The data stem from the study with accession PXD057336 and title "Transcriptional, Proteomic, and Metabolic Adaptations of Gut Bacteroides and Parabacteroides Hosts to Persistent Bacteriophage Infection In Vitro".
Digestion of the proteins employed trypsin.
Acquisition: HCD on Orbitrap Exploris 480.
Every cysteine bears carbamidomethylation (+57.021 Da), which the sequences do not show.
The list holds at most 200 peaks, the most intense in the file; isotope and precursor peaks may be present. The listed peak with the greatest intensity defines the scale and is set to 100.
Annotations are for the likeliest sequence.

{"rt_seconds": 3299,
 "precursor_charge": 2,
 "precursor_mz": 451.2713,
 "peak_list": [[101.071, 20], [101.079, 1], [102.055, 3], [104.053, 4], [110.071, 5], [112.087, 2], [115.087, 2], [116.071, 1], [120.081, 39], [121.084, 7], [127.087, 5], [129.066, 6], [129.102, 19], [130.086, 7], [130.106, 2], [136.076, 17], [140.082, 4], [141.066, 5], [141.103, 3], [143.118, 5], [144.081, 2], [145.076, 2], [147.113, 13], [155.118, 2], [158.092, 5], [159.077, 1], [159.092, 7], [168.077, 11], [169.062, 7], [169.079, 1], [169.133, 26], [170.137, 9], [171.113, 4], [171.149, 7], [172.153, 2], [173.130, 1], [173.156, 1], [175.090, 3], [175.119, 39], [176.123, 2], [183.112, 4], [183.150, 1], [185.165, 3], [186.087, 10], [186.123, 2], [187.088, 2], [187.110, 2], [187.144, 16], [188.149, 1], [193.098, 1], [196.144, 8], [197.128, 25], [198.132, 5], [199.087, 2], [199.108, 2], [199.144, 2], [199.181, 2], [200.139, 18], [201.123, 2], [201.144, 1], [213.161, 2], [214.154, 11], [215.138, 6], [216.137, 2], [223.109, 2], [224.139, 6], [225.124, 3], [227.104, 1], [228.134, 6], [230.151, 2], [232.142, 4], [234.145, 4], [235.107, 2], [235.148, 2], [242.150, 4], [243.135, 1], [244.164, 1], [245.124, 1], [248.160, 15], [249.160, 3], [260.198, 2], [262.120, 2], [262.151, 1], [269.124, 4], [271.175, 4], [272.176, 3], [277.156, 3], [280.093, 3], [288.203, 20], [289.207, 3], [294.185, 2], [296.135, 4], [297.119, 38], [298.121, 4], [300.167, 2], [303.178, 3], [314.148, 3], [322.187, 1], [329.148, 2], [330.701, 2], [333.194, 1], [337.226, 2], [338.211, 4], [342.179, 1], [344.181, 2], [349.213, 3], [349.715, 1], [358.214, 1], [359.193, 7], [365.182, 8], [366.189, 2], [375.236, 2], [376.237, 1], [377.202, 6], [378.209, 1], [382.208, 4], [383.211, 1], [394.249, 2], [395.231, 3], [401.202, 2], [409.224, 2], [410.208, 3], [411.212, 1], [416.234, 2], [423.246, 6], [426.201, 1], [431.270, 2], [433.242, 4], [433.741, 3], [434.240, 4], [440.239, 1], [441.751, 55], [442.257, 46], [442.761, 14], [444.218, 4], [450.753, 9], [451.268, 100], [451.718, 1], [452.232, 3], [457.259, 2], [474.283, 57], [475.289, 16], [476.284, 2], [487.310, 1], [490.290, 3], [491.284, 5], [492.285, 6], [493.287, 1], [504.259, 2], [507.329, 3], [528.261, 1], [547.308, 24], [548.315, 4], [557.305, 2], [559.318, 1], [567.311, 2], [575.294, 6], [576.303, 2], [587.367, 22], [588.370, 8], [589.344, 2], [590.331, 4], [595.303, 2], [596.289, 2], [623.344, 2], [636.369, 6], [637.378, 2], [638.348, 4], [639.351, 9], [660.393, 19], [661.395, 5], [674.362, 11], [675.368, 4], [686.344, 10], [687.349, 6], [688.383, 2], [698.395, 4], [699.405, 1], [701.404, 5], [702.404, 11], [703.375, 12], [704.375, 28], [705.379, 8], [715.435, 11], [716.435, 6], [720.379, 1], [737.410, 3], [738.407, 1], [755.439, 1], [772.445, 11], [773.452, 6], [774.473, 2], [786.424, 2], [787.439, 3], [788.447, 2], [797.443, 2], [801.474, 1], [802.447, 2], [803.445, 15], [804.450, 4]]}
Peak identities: 147.113 y1; 248.160 y2; 377.202 y3; 490.290 y4; 547.308 y5; 660.393 y6; 330.701 y6++; 242.150 b2; 129.102 y1-H2O; 130.086 y1-NH3; 230.151 y2-H2O; 359.193 y3-H2O; 322.187 y6-NH3++; 224.139 b2-H2O; 225.124 b2-NH3; 337.226 b3-H2O; 338.211 b3-NH3; 394.249 b4-H2O; 395.231 b4-NH3; 507.329 b5-H2O; 636.369 b6-H2O; 101.071 a1; 214.154 a2; 451.268 parent++; 102.055 imm. E; 130.106 y1-H2O 13C; 378.209 y3 13C; 548.315 y5 13C; 661.395 y6 13C
Proposed peptides:
* QLLGIETK (prob. 75%)
* QLLGLETK (prob. 25%)
Precursor neutral mass: 900.528 Da
Probable co-eluting peptide: QGQIWIR (2+), giving 175.119 y1; 186.087 b2; 288.203 y2; 314.148 b3; 474.283 y3; 587.367 y4; 772.445 y6